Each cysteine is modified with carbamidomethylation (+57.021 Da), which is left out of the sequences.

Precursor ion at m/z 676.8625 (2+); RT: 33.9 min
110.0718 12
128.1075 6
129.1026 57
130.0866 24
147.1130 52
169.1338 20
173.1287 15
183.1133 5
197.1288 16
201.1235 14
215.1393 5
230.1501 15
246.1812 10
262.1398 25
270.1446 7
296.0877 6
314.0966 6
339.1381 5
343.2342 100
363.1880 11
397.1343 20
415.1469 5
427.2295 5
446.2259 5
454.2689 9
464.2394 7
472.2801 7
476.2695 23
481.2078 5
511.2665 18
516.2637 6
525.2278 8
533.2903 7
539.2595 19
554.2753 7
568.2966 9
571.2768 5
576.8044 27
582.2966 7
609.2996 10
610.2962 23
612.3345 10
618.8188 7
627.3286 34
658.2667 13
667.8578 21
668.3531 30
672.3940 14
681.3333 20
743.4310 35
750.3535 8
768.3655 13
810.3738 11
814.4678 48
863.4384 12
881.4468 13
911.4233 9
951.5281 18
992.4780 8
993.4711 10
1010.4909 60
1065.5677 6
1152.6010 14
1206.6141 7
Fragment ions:
  147.1130 y1 +K
  246.1812 y2 +V
  343.2342 y3 +P
  472.2801 y4 +E
  672.3940 y6 +SL
  743.4310 y7 +A
  814.4678 y8 +A
  951.5281 y9 +H
  476.2695 y9 2+
  1065.5677 y10 +N
  533.2903 y10 2+
  1152.6010 y11 +S
  576.8044 y11 2+
  627.3286 y12 2+ +T
  201.1235 b2 +VT
  539.2595 b5 +SNH
  610.2962 b6 +A
  681.3333 b7 +A
  768.3655 b8 +S
  881.4468 b9 +L
  1010.4909 b10 +E
  554.2753 b11 2+ +P
  1206.6141 b12 +V
  129.1026 y1-H2O
  130.0866 y1-NH3
  454.2689 y4-H2O
  568.2966 y11-NH3 2+
  618.8188 y12-NH3 2+
  183.1133 b2-H2O
  270.1446 b3-H2O
  750.3535 b8-H2O
  863.4384 b9-H2O
  992.4780 b10-H2O
  993.4711 b10-NH3
  173.1287 a2
  511.2665 a5
  582.2966 a6
  667.8578 precursor-H2O 2+
  668.3531 precursor-NH3 2+
  169.1338 int. PV-CO
  197.1288 int. PV
  110.0718 H immonium
Leading candidate: VTSNHAASLEPVK, probability 0.99
Elemental formula: C58H97N17O20
Precursor error: +0.6 ppm
Explained intensity: 81%
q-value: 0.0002
Measured neutral mass: 1351.710 Da

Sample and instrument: Origin (species): Segatella baroniae B14. Prevotella bryantii B14 was grown anaerobically with or without monensin (ethanol vehicle control) and sampled over 72 h for label-free proteomics. The design compares monensin-treated and control cultures across time points, with triplicate cultures. Sample conditions: strain: B14; material: cells; medium: M2-B. The peptides result from digestion with trypsin. MS instrument: Q Exactive HF | fragmentation: HCD.